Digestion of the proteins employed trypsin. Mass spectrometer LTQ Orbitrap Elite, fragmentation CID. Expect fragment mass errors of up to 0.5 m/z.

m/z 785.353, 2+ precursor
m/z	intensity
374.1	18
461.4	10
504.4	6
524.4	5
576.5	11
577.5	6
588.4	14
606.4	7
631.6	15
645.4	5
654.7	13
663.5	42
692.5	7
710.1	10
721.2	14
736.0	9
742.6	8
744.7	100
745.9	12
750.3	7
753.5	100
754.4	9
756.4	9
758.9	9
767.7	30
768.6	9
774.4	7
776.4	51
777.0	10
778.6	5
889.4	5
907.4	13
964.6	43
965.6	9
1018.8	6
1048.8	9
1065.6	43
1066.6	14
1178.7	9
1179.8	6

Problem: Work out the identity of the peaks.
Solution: y4 (461.4), y5 (576.5), y7 (778.6), y8 (907.4), y9 (964.6), y10 (1065.6), y11 (1178.7), y12(2+) (663.5), y13(2+) (721.2), b5 (606.4), y8-H2O (889.4), y10-H2O(2+) (524.4), b3-H2O (374.1), b5-H2O (588.4), b6-H2O (645.4), b7-H2O (774.4), prec-H2O(2+) (776.4), y9 isotope (965.6), y10 isotope (1066.6), y11 isotope (1179.8)

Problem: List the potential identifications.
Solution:
  EDM(ox)LTGESDDVSKK: high

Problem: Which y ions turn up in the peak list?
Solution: y4, y5, y7, y8, y9, y10, y11, y12 and y13.